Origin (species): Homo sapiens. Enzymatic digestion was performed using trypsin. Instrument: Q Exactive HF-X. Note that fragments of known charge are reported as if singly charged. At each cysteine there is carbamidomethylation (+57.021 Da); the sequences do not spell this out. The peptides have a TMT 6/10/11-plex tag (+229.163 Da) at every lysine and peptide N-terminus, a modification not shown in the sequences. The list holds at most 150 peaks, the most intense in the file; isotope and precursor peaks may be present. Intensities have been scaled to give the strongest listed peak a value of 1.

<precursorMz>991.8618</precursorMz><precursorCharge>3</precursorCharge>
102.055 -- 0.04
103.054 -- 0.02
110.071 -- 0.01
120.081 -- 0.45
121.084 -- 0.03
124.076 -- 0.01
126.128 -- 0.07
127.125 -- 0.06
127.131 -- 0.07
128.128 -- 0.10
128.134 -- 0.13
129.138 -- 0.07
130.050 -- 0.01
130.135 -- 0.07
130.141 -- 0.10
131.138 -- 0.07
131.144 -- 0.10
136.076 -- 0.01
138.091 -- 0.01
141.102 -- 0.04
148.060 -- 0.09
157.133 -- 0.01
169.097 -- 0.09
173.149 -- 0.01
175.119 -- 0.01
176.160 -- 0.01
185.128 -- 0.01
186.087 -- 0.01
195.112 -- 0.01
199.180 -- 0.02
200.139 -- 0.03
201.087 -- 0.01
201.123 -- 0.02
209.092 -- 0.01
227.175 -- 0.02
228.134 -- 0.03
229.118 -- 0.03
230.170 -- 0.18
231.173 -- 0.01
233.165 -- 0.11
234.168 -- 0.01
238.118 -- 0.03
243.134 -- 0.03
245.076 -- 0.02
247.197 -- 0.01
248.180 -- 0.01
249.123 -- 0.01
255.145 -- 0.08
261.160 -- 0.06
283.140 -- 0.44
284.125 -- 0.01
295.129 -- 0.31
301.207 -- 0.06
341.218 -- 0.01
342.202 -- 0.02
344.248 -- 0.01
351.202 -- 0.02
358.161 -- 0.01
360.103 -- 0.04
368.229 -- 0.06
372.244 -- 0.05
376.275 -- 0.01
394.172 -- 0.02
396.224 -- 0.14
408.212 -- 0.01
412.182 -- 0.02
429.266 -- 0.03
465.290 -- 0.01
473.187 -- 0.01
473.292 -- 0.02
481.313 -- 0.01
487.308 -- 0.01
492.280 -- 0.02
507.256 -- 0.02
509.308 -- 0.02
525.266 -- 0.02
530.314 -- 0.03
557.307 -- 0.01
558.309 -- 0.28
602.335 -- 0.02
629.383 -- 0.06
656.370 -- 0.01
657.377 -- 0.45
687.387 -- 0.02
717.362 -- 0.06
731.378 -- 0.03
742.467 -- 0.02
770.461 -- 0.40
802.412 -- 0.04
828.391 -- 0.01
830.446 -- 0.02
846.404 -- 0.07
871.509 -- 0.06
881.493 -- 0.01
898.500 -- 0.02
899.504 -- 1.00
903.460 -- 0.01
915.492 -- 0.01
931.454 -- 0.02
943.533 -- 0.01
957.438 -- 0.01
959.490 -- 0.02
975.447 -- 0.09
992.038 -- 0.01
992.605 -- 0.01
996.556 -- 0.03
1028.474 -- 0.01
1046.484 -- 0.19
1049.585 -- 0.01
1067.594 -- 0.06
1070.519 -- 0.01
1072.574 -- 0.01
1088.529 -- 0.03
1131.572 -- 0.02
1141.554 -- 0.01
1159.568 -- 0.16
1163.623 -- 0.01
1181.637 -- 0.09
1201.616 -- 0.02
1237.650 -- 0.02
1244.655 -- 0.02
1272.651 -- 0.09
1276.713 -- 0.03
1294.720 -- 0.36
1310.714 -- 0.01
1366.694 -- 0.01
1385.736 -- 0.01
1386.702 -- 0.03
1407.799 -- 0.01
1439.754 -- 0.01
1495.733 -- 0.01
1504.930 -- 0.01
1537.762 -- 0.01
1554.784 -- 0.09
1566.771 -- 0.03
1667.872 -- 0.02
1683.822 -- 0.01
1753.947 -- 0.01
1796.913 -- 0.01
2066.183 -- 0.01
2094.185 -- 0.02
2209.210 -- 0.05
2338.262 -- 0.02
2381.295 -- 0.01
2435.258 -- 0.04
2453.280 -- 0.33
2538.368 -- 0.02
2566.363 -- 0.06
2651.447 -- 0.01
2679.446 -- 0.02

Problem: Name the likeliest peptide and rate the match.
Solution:
1) AAGEVLEPANLLAEEKDEDLLFE 99%

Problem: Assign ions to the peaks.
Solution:
m/z 102.055: imm. E
m/z 120.081: imm. F
m/z 121.084: imm. F+i
m/z 126.128: reporter
m/z 127.125: reporter
m/z 127.131: reporter
m/z 128.128: reporter
m/z 128.134: reporter
m/z 129.138: reporter
m/z 130.050: y1-H2O
m/z 130.135: reporter
m/z 130.141: reporter
m/z 131.138: reporter
m/z 131.144: reporter
m/z 141.102: internal PA-CO
m/z 148.060: y1
m/z 157.133: internal LA-CO
m/z 169.097: internal PA
m/z 185.128: internal LA
m/z 186.087: internal AN
m/z 199.180: internal LL-CO
m/z 200.139: internal NL-CO
m/z 201.087: internal AE
m/z 201.123: internal EV-CO
m/z 227.175: internal LL
m/z 228.134: internal NL
m/z 229.118: internal EV
m/z 230.170: cleaved tag
m/z 231.173: cleaved tag+i
m/z 233.165: internal LF-CO
m/z 234.168: internal LF-CO+i
m/z 243.134: internal LE
m/z 245.076: internal DE
m/z 261.160: internal LF
m/z 283.140: internal PAN
m/z 295.129: y2
m/z 301.207: b1
m/z 341.218: internal NLL
m/z 342.202: internal EVL
m/z 344.248: a2
m/z 358.161: internal EDL
m/z 360.103: internal DED
m/z 372.244: b2
m/z 396.224: internal PANL
m/z 408.212: y3
m/z 412.182: internal EPAN
m/z 429.266: b3
m/z 473.187: internal DEDL
m/z 473.292: internal KD
m/z 487.308: internal EK
m/z 509.308: internal PANLL
m/z 530.314: a4
m/z 558.309: b4
m/z 602.335: internal EKD
m/z 629.383: a5
m/z 657.377: b5
m/z 687.387: internal AEEK
m/z 717.362: internal KDED
m/z 731.378: internal EEKD
m/z 742.467: a6
m/z 770.461: b6
m/z 871.509: a7
m/z 881.493: b7-H2O
m/z 899.504: b7
m/z 996.556: b8
m/z 1049.585: b9-H2O
m/z 1067.594: b9
m/z 1163.623: b10-H2O
m/z 1181.637: b10
m/z 1237.650: y8
m/z 1276.713: b11-H2O
m/z 1294.720: b11
m/z 1366.694: y9
m/z 1407.799: b12
m/z 1495.733: y10
m/z 1566.771: y11
m/z 2066.183: a16
m/z 2094.185: b16
m/z 2209.210: b17
m/z 2338.262: b18
m/z 2435.258: b19-H2O
m/z 2453.280: b19
m/z 2538.368: a20
m/z 2566.363: b20
m/z 2651.447: a21
m/z 2679.446: b21

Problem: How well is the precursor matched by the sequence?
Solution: The error is 0.0 ppm relative to the theoretical m/z of 991.8618.

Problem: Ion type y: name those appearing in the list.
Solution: y1, y2, y3, y8, y9, y10 and y11.